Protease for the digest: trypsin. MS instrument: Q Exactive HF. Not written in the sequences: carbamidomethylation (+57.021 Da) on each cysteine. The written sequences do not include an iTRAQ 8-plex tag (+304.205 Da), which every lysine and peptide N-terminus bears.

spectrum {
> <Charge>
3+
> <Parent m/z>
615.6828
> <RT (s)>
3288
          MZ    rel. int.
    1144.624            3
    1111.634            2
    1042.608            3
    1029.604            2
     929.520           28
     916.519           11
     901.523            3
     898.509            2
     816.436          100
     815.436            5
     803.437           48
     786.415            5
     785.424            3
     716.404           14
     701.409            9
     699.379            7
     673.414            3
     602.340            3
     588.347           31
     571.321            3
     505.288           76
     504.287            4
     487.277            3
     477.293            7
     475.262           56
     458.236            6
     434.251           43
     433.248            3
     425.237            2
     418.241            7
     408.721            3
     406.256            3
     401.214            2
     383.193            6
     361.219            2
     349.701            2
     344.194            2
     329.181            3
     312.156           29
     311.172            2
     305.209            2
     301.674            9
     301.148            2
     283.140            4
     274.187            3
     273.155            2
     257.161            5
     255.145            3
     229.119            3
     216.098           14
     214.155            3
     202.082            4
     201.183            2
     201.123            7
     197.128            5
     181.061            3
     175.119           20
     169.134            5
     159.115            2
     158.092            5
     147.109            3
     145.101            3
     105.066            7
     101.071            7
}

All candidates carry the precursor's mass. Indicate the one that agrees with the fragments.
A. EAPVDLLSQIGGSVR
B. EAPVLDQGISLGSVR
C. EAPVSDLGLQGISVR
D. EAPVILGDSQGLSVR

Best fit: A

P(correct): 0.99
Peak annotations: [(101.071, "Imm-Q"), (158.092, "y1-NH3"), (169.134, "internal PV-CO"), (175.119, "y1"), (197.128, "internal PV"), (201.123, "internal LS"), (202.082, "internal GGS"), (216.098, "internal SQ"), (229.119, "internal DL"), (257.161, "y2-NH3"), (274.187, "y2"), (301.148, "internal GGSV"), (311.172, "internal LSQ-H2O"), (312.156, "internal PVD"), (329.181, "internal LSQ"), (344.194, "y3-NH3"), (349.701, "y7-H2O(2+)"), (361.219, "y3"), (383.193, "internal APVD"), (401.214, "y4-NH3"), (406.256, "a1"), (418.241, "y4"), (425.237, "internal PVDL"), (434.251, "b1"), (458.236, "y5-NH3"), (475.262, "y5"), (477.293, "a2"), (487.277, "b2-H2O"), (505.288, "b2"), (571.321, "y6-NH3"), (588.347, "y6"), (602.340, "b3"), (673.414, "a4"), (699.379, "y7-NH3"), (701.409, "b4"), (716.404, "y7"), (785.424, "y8-H2O"), (786.415, "y8-NH3"), (803.437, "y8"), (816.436, "b5"), (898.509, "y9-H2O"), (901.523, "a6"), (916.519, "y9"), (929.520, "b6"), (1029.604, "y10"), (1042.608, "b7"), (1111.634, "b8-H2O"), (1144.624, "y11")]